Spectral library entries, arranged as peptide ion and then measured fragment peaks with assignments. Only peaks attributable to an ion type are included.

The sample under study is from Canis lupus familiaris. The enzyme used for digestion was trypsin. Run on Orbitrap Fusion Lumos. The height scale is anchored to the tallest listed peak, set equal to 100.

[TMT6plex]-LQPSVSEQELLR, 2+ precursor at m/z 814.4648
[
175.119,38 y1
185.091,8 int PS
230.170,100 cleaved tag
271.177,11 y2-NH3
315.260,32 a1
343.254,63 b1
401.288,18 y3
443.318,13 a2
471.313,39 b2
658.388,9 y5
754.465,17 b5
841.500,10 b6
970.546,17 b7
1060.560,9 y9
1157.617,67 y10
1268.651,16 y11-NH3
1285.672,22 y11
]
Assignment confidence: 0.99

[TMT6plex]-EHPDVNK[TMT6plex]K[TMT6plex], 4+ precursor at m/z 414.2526
[
110.071,27 Imm-H
185.092,15 int PD-CO
213.087,38 int PD
230.170,82 cleaved tag
248.640,6 b2++
312.156,5 int PDV
331.218,41 a1
345.677,4 b4-H2O++
359.213,100 b1
367.272,7 y2++
376.276,30 y1
468.277,72 a2
496.272,53 b2
708.353,19 b4
847.578,33 y3
946.647,56 y4
1061.675,67 y5
1158.730,14 y6
]
Assignment confidence: 0.99

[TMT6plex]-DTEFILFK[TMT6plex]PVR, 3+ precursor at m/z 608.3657
[
120.080,27 Imm-F
175.119,64 y1
230.170,82 cleaved tag
231.097,8 int TE
345.197,20 b1
354.213,25 y3-NH3
371.240,31 y3
446.244,17 b2
455.316,7 int K[TMT6plex]P
505.334,14 int FK[TMT6plex]
547.292,14 a3
575.287,73 b3
618.418,26 int LFK[TMT6plex]
694.358,18 a4
711.471,8 y4-NH3
722.357,100 b4
728.496,18 y4
858.539,16 y5-NH3
875.567,33 y5
948.524,29 b6
971.619,11 y6-NH3
988.650,23 y6
1095.590,8 b7
1101.736,17 y7
1248.805,13 y8
1424.855,11 a8
1452.854,40 b8
1478.894,23 y10
]
Assignment confidence: 0.99